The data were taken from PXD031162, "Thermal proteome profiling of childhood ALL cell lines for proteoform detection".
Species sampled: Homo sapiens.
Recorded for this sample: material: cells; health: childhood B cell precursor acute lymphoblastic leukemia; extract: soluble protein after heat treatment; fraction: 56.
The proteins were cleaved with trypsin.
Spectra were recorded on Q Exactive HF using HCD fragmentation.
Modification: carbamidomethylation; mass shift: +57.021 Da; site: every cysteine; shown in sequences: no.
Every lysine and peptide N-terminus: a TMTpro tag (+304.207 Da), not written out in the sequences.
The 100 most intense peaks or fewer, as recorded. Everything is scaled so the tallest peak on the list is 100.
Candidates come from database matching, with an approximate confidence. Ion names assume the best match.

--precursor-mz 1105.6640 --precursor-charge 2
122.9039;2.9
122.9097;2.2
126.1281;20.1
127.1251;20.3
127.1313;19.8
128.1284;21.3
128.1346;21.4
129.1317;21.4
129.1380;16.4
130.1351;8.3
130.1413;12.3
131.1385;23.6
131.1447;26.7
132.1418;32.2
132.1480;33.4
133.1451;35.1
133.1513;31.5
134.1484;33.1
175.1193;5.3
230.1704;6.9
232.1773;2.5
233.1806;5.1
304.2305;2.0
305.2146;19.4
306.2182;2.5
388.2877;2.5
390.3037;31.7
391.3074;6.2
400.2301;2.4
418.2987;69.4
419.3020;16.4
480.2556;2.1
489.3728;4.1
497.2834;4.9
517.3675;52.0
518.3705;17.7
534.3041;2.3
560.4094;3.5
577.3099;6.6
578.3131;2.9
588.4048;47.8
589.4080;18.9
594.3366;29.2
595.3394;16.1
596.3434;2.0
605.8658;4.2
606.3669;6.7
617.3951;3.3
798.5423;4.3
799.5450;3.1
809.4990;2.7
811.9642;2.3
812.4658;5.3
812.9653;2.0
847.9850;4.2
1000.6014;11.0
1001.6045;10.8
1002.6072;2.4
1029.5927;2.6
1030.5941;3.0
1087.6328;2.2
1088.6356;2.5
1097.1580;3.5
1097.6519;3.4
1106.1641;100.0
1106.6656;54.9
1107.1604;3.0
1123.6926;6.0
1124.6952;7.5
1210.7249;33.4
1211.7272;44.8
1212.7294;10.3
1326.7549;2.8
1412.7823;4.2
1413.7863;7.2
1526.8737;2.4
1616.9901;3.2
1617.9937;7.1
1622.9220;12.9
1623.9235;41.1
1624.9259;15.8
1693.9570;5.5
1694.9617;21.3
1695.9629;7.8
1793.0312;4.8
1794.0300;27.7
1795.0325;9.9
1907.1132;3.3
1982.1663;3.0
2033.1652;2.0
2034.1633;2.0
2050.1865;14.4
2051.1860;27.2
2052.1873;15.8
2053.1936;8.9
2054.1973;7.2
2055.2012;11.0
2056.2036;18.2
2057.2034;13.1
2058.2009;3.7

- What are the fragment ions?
  tag reporter 126.1281; tag reporter 127.1251; tag reporter 127.1313; tag reporter 128.1284; tag reporter 128.1346; tag reporter 129.1317; tag reporter 129.1380; tag reporter 130.1351; tag reporter 130.1413; tag reporter 131.1385; tag reporter 131.1447; tag reporter 132.1418; tag reporter 132.1480; tag reporter 133.1451; tag reporter 133.1513; tag reporter 134.1484; y1 175.1193; cleaved tag 305.2146; cleaved tag 13C 306.2182; a1 390.3037; a1 13C 391.3074; y3 400.2301; b1 418.2987; b1 13C 419.3020; y4-17 480.2556; a2 489.3728; y4 497.2834; b2 517.3675; b2 13C 518.3705; a3 560.4094; y5-17 577.3099; y5-17 13C 578.3131; b3 588.4048; b3 13C 589.4080; y5 594.3366; y5 13C 595.3394; y5 13C2 596.3434; y8^2+ 605.8658; int SPK 617.3951; b5 798.5423; b5 13C 799.5450; y12^2+ 811.9642; b7 1000.6014; b7 13C 1001.6045; b7 13C2 1002.6072; b8 1087.6328; b8 13C 1088.6356; precursor-17^2+ 1097.1580; precursor-17^2+ 13C 1097.6519; y7 1123.6926; y7 13C 1124.6952; y8 1210.7249; y8 13C 1211.7272; y8 13C2 1212.7294; y10 1412.7823; y10 13C 1413.7863; b10 1616.9901; y12 1622.9220; y13 1693.9570; y14 1793.0312

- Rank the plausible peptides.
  {"IVAPISDSPKPPPQR": "99%"}

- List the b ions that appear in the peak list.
  b1, b2, b3, b5, b7, b8 and b10.

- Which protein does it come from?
  6-phosphogluconolactonase (PGLS, O95336), residues 171 to 185.